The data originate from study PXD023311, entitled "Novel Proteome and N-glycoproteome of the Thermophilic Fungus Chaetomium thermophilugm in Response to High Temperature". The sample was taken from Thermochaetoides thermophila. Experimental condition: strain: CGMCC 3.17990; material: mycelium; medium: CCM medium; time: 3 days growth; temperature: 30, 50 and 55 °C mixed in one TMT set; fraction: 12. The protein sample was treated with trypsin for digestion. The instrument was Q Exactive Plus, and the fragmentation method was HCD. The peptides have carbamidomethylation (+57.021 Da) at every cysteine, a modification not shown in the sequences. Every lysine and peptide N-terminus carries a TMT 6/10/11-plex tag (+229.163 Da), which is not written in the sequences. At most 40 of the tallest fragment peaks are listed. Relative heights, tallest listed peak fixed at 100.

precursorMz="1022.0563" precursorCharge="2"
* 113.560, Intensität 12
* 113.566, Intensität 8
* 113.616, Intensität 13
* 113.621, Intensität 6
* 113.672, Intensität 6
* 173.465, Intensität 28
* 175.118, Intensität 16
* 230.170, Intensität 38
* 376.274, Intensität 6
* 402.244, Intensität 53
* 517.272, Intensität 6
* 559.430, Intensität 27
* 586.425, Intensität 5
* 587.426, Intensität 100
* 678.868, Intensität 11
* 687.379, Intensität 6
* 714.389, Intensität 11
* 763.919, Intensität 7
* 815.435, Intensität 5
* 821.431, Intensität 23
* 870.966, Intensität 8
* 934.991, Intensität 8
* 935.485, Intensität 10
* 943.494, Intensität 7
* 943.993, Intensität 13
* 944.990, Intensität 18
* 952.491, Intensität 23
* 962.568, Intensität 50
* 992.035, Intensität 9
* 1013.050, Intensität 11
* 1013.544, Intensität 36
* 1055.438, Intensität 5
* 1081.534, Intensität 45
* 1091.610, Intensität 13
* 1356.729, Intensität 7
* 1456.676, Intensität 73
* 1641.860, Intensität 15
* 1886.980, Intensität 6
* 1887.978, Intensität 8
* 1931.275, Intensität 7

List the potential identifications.
- KPYDEHQAVDVQR (prob. 99%)

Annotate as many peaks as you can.
175.118 (y1) | 230.170 (cleaved tag) | 402.244 (y3) | 517.272 (y4) | 559.430 (a1) | 587.426 (b1) | 678.868 (b7^2) | 687.379 (y6) | 714.389 (b8^2) | 763.919 (b9^2) | 815.435 (y7) | 821.431 (b10^2) | 870.966 (b11^2) | 934.991 (b12^2) | 935.485 (b12^2 isotope) | 952.491 (y8) | 962.568 (b4) | 1013.050 (precursor-18^2) | 1013.544 (precursor-17^2) | 1081.534 (y9) | 1091.610 (b5) | 1356.729 (b7) | 1456.676 (y12) | 1641.860 (b10)